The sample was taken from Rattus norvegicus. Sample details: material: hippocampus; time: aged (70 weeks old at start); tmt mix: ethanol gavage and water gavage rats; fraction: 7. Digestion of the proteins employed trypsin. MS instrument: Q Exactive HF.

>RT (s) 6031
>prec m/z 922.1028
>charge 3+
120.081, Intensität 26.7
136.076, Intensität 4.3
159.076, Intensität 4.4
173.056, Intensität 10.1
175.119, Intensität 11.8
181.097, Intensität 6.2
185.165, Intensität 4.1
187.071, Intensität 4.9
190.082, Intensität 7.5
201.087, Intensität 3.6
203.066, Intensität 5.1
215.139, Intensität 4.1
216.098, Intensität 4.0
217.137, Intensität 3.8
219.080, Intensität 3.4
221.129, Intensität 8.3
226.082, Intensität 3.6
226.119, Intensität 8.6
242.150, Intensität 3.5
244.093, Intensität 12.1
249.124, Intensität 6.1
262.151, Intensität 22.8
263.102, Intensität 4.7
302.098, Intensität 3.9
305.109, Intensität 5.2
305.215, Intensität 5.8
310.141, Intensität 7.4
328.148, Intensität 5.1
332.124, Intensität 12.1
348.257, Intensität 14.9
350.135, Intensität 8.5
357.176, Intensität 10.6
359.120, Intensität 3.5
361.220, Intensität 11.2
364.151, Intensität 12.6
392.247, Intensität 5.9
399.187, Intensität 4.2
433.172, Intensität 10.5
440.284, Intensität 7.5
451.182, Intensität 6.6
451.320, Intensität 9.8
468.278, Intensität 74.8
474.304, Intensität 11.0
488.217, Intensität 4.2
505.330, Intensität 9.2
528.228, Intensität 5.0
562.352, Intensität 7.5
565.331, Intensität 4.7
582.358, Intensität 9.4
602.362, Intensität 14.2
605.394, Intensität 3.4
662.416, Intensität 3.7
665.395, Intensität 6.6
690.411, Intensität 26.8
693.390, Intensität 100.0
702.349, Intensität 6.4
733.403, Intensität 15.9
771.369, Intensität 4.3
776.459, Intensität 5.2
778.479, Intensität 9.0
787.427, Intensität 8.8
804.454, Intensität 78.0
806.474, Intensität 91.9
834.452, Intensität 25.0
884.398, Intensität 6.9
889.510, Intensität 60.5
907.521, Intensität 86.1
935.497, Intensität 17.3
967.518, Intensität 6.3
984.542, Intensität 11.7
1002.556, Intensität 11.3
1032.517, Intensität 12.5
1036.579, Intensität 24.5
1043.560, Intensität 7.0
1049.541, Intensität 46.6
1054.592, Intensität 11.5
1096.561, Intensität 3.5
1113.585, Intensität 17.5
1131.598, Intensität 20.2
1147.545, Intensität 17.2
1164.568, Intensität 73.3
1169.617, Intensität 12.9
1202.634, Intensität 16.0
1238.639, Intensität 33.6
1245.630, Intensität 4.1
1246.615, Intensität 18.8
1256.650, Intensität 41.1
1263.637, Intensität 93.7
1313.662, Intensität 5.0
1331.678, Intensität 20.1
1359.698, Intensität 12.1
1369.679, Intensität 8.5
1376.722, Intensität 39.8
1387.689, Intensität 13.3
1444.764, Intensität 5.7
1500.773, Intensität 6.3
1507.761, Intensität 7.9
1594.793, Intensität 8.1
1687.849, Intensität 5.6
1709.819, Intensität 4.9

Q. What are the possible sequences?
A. (tmtpro)-SLGQNPTEAELQDMINEVDADGN
Probability correct: 0.99
Runners-up: none

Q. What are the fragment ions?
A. {"173.056": "y2-NH3", "190.082": "y2", "305.109": "y3", "305.215": "tag ion", "359.120": "y4-NH3", "392.247": "b1", "505.330": "b2", "562.352": "b3", "662.416": "a4", "690.411": "b4", "776.459": "a5", "787.427": "b5-NH3", "804.454": "b5", "984.542": "b7-H2O", "1002.556": "b7", "1113.585": "b8-H2O", "1131.598": "b8", "1202.634": "b9", "1313.662": "b10-H2O", "1331.678": "b10", "1444.764": "b11", "1687.849": "b13"}